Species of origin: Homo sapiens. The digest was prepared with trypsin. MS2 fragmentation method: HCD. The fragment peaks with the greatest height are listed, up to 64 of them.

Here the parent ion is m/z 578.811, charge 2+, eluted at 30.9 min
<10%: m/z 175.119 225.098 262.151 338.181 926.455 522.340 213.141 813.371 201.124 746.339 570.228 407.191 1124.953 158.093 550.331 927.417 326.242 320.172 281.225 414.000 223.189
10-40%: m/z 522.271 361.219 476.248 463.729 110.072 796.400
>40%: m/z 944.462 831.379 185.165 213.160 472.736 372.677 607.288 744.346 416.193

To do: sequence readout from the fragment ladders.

Precursor m/z = 578.811, charge = 2+, neutral mass = 1155.607 Da.

y series from the C-terminal end, starting value H2O + H+ (19.018):
y1 175.119: +156.101 = R
y2 262.151: +87.032 = S
y3 361.219: +99.068 = V
y4 476.248: +115.029 = D
y5 607.288: +131.040 = M
y6 744.346: +137.058 = H
y7 831.379: +87.033 = S
y8 944.462: +113.083 = L/I
What is left from the last y ion to MH+: 212.15 = a gap (could be L/I + V, in either order)

b ions, from the N-terminus, starting at a proton (1.007):
b2 213.160: +212.153 = a gap (could be L/I + V, in either order)
b3 326.242: +113.082 = L/I
b5 550.331: +224.089 = a gap (could be H + S, in either order)
b7 796.400: +246.069 = a gap (could be D + M, in either order)
Gap from the last b ion to MH+ - H2O: 342.20 = a gap (residues unknown)

Result: [212.153]LSHMDVSR, incomplete where a mass is shown. Any L could be I.

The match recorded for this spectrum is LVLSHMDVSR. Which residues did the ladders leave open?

LV weighs 212.152, for the gap of 212.153.
Peptide mass: 1155.607 Da (calculated).

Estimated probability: 99%
Peak annotations:
  175.12 y1
  262.15 y2
  361.22 y3
  476.25 y4
  607.29 y5
  744.35 y6
  372.68 y6^2
  831.38 y7
  416.19 y7^2
  944.46 y8
  472.74 y8^2
  522.27 y9^2
  213.16 b2
  326.24 b3
  550.33 b5
  796.40 b7
  158.09 y1-NH3
  813.37 y7-H2O
  407.19 y7-H2O^2
  926.46 y8-H2O
  463.73 y8-H2O^2
  185.17 a2
  522.34 a5
  201.12 int. LS
  225.10 int. SH
  320.17 int. LSH-H2O
  338.18 int. LSH
  110.07 imm(H)